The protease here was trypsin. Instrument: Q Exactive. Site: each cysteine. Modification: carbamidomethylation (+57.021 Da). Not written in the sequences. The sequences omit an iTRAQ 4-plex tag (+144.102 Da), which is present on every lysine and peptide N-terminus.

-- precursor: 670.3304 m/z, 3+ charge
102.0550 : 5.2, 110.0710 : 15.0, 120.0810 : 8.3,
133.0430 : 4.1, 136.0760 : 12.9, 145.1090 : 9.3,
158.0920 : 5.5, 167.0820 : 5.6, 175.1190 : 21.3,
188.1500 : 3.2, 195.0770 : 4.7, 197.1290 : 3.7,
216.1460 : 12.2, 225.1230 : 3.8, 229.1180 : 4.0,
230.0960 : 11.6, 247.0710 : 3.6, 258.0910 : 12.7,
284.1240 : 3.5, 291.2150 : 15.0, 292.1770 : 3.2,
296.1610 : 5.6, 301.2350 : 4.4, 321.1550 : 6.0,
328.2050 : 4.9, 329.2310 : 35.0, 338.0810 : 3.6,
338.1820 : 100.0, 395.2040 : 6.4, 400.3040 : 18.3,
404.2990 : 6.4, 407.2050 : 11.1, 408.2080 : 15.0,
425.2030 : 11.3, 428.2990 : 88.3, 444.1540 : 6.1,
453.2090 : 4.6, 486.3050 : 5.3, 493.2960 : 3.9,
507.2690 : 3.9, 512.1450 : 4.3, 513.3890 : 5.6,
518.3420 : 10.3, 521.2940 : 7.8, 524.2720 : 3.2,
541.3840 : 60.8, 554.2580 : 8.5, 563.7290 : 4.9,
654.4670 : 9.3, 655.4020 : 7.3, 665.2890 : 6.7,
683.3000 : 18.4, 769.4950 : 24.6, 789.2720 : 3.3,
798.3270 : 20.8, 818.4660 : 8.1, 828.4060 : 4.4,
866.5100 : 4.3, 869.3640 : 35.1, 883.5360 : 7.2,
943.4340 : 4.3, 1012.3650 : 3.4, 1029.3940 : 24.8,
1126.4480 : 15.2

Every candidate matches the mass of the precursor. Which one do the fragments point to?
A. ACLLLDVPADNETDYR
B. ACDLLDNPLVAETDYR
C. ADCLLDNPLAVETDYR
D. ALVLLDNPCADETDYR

D, i.e. ALVLLDNPCADETDYR. A count of matched b and y ions gives 6 for A, 6 for B, 6 for C and 17 for D.

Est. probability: 99%
Marked peaks: 102.0550 = imm(E); 133.0430 = imm(C(cam)); 136.0760 = imm(Y); 145.1090 = cleaved tag; 158.0920 = y1-NH3; 175.1190 = y1; 188.1500 = a1; 216.1460 = b1; 229.1180 = LD internal; 230.0960 = PC-CO internal; 258.0910 = PC internal; 301.2350 = a2; 321.1550 = y2-NH3; 329.2310 = b2; 338.1820 = y2; 400.3040 = a3; 428.2990 = b3; 444.1540 = PCAD internal; 453.2090 = y3; 513.3890 = a4; 541.3840 = b4; 554.2580 = y4; 563.7290 = y9++; 654.4670 = b5; 665.2890 = y5-H2O; 683.3000 = y5; 769.4950 = b6; 798.3270 = y6; 866.5100 = b7-NH3; 869.3640 = y7; 883.5360 = b7; 1012.3650 = y8-NH3; 1029.3940 = y8; 1126.4480 = y9